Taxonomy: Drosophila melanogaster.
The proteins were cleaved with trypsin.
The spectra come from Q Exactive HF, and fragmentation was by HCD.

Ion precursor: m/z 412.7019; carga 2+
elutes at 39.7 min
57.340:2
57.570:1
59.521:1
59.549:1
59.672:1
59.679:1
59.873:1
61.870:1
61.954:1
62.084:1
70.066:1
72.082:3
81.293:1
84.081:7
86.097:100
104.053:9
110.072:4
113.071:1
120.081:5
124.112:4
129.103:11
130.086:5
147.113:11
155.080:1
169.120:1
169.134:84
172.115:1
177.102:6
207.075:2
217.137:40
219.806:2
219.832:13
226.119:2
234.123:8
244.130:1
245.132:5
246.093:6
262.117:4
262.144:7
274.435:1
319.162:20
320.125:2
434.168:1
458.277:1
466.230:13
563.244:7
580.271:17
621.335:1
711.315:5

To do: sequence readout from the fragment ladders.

The precursor at m/z 412.7019 with charge 2+ has a neutral mass of 823.389 Da.

y series, read from the C-terminus, beginning at water plus a proton (19.018):
y1 147.113: +128.095 = K
y3 319.162: +172.049 = a gap, perhaps D + G
y4 466.230: +147.068 = F
y5 580.271: +114.041 = N
y6 711.315: +131.044 = M
The whole peptide (MH+) lies 113.08 above the last y ion, matching L/I

That gives LMNF(172.049 Da)K; these steps do not settle the rest. Each L may be isoleucine.

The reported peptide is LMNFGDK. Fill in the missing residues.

172.049 Da is GD, whose residues add up to 172.048.
The peptide's calculated mass is 823.390 Da.

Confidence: secure, 99%
Peaks accounted for: K-17 immonium 84.081, L/I immonium 86.097, M immonium 104.053, F immonium 120.081, y1-18 129.103, y1-17 130.086, y1 147.113, a2 217.137, int NF-28 234.123, y2-18 244.130, b2 245.132, int MN 246.093, int NF 262.117, y3 319.162, int FGD 320.125, int NFGD 434.168, y4 466.230, y5-17 563.244, y5 580.271, y6 711.315